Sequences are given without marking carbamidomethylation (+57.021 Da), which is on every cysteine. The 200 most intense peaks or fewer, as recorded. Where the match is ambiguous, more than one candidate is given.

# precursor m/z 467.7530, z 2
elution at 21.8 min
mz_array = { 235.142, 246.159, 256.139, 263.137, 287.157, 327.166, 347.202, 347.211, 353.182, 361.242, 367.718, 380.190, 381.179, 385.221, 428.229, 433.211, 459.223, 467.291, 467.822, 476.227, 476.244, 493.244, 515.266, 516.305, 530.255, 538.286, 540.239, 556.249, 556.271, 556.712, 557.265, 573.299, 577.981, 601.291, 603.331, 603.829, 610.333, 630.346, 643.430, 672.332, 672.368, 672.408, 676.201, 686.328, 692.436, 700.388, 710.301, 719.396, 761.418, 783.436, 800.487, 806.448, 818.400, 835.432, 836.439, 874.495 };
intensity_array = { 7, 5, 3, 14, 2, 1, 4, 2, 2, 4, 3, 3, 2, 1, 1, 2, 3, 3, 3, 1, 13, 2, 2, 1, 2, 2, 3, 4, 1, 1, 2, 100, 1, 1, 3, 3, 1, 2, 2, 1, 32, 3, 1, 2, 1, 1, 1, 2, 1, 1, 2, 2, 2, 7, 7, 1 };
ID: VYVPETAR
Estimated confidence: confident, 99%
Not ruled out: none close
Molecular formula: C42H67N11O13
Calculated monoisotopic mass: 933.4920 Da
Precursor mass error: -0.6 ppm
Share of listed intensity explained: 70%
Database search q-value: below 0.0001
Source protein: histidine kinase (kdpD, A0A0H3C8H5)
Location: 197-204
Species: Caulobacter vibrioides
Measured neutral mass: 933.491 Da
Order taken from the database: A7-R8
Fragment assignments: 573.299 -> y5, 672.368 -> y6, 263.137 -> b2, 476.244 -> y4, 836.439 -> y7 iso1, 235.142 -> a2, 835.432 -> y7, 246.159 -> y2, 347.202 -> y3, 459.223 -> y4-NH3, 287.157 -> y5²⁺, 818.400 -> y7-NH3, 556.271 -> y5-NH3

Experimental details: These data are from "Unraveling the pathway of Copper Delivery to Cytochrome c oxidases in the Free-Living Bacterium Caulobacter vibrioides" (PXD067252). Organism: Caulobacter vibrioides NA1000. For digestion, trypsin was used. Acquisition was done on timsTOF Pro.